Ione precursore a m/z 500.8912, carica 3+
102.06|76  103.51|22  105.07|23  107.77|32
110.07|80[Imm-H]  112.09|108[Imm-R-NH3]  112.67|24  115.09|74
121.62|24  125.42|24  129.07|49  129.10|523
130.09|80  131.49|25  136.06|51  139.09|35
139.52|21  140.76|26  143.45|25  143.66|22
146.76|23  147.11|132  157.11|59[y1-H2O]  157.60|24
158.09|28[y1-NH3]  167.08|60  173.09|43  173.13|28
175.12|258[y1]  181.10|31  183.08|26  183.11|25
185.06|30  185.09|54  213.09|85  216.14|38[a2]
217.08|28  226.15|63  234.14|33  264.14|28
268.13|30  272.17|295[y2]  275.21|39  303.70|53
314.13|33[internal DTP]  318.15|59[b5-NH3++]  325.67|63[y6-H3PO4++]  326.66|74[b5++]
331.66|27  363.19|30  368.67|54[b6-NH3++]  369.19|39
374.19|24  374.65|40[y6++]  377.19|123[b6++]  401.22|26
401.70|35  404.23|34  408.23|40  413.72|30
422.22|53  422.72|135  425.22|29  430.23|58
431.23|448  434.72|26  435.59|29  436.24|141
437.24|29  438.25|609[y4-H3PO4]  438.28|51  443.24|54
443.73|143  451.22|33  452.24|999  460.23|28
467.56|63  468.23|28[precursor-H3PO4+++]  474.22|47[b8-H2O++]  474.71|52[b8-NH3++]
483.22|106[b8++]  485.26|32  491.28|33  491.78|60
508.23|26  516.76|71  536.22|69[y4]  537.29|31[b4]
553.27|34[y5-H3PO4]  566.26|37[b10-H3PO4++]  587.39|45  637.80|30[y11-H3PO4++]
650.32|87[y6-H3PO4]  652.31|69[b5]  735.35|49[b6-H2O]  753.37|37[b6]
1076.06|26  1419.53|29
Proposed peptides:
1) KDRHDTPDPS(+79.97)PR (99%)
Molecular formula: C58H94N21O24P
Calculated mass: 1499.6518 Da
Mass error: -0.0 ppm
Explained intensity: 35%
Cleavages seen: 6 of 11
Order not fixed by the main ion series: K1-H4, P7-D8, P9-S10

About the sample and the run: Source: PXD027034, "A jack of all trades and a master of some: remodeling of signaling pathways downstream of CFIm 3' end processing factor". The sample was obtained from Homo sapiens. Experimental condition: material: cultured cells (cell line). Mass spectrometer used: Q Exactive HF.